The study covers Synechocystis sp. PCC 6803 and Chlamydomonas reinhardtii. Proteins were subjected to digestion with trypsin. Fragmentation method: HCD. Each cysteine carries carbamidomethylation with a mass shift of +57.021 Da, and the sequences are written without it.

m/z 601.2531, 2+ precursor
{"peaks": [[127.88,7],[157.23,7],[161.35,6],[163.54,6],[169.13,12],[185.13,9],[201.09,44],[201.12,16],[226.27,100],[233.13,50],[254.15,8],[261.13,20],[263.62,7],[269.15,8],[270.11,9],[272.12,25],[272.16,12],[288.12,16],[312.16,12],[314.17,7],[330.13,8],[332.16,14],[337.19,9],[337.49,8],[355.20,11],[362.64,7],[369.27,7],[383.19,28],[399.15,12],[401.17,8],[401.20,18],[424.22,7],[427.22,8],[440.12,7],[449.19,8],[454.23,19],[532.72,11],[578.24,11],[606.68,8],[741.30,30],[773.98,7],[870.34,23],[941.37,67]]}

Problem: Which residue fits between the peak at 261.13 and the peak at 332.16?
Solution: Observed difference: 71.03. Matching residue: alanine (A). Residue mass: 71.04.

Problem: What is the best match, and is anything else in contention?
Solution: M[+15.9949]LAEYENCR
Reliability: 0.99
Could also be: none found

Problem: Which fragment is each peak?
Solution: a2 = 233.13, b2 = 261.13, LAE internal = 314.17, b3 = 332.16, y5-NH3++ = 362.64, y3 = 449.19, y4 = 578.24, y5 = 741.30, y6 = 870.34, y7 = 941.37

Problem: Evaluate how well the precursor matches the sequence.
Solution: Computed m/z 601.2524, giving +1.1 ppm error.

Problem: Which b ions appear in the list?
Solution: b2 and b3.

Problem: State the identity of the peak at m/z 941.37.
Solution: What appears at m/z 941.37 is y7, namely the last 7 residues (AEYENCR), charge 1+.

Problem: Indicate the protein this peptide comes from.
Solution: Uncharacterized protein (CHLRE_07g339150v5, A8ITH8, Chlamydomonas reinhardtii), residues 242 to 250.